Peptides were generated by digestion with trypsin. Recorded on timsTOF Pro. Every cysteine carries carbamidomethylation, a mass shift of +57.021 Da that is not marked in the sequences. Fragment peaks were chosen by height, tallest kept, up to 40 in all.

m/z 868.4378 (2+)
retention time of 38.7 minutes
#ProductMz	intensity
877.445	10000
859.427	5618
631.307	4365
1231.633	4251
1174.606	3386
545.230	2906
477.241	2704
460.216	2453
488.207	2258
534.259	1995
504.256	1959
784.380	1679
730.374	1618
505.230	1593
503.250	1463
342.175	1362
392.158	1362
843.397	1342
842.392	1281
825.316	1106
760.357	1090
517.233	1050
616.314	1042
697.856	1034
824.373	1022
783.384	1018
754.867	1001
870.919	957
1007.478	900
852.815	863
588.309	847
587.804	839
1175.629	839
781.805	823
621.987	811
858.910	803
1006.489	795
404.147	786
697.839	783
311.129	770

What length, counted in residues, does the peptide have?
Length: 16 residues.

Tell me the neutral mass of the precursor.
That works out to 1734.861 Da: (m/z − 1.00728) × 2.

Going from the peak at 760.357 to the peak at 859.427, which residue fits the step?
Difference 99.070, in line with valine (V) (residue mass 99.068).

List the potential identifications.
1. LGGNYGPTVFVQQEAR 99%

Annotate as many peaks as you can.
342.175 = b4, 477.241 = a5, 488.207 = b5-17, 503.250 = y4, 505.230 = b5, 545.230 = b6-17, 587.804 = y10^2, 588.309 = y10^2+i, 616.314 = y11^2, 631.307 = y5, 697.856 = y12^2, 730.374 = y6, 754.867 = y13^2, 760.357 = b8, 783.384 = y14^2, 842.392 = b9-17, 843.397 = b9-17+i, 859.427 = b9, 877.445 = y7, 1006.489 = b10, 1174.606 = y10, 1231.633 = y11